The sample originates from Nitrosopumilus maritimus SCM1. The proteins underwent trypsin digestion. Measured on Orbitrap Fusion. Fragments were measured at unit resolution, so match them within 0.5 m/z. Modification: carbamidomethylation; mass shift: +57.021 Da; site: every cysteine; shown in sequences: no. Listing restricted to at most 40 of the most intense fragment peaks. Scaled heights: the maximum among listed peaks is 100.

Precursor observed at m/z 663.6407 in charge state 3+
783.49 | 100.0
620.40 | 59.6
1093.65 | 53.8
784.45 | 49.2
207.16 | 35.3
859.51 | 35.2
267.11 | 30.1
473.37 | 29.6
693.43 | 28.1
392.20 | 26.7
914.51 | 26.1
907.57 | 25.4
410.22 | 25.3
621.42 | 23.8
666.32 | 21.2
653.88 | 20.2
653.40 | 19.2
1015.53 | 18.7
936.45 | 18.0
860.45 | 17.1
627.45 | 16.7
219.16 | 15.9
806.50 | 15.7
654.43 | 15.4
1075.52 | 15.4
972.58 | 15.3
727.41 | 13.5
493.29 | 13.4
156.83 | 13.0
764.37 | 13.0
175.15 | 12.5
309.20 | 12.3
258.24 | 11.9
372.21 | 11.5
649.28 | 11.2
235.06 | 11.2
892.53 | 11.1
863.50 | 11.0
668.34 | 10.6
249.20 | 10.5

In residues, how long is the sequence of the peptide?
Residue count: 16.

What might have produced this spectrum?
YMQENPPNTMYFNLAR (99%)

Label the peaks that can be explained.
y1 = 175.15 | a2 = 267.11 | y6^2+ = 392.20 | y4 = 473.37 | y5 = 620.40 | y5 isotope = 621.42 | b5-17 = 649.28 | y11-18^2+ = 653.40 | b5 = 666.32 | y6 = 783.49 | y6 isotope = 784.45 | b14-18^2+ = 863.50 | y7 = 914.51 | y8 = 1015.53 | b9 = 1075.52

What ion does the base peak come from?
Identity of m/z 783.49: y6 - the last 6 residues (YFNLAR), charge 1+.

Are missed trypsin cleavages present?
No missed sites.

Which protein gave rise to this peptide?
Serine--pyruvate transaminase (Nmar_1731, A9A2V0), residues 210 to 225.

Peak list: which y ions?
y1, y4, y5, y6, y7 and y8.